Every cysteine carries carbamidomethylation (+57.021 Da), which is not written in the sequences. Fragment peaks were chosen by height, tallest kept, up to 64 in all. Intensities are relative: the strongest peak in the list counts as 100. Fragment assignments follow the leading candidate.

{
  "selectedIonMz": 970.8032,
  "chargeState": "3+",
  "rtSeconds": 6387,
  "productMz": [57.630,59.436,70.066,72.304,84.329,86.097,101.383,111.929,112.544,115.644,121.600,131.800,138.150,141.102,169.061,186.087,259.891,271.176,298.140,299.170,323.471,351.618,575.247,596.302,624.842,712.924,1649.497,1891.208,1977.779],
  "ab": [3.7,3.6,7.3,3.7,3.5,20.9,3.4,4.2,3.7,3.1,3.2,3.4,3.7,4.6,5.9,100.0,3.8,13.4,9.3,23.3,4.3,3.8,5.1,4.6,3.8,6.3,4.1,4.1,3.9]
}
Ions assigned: b2 = 186.087 | b3 = 299.170 | Imm-L/I = 86.097 | a3 = 271.176 | int. PAE = 298.140 | Imm-P = 70.066 | b2-NH3 = 169.061 | int. PAEYN = 575.247 | b6 = 596.302
Putative peptide: ANIPAEYNPSWPINVFGEKSEEQYK - 0.60

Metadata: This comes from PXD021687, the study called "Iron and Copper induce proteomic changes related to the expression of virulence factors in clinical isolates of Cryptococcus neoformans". The sample was sourced from Cryptococcus neoformans VNI. The protein sample was treated with trypsin for digestion. The peptides were measured on Q Exactive HF.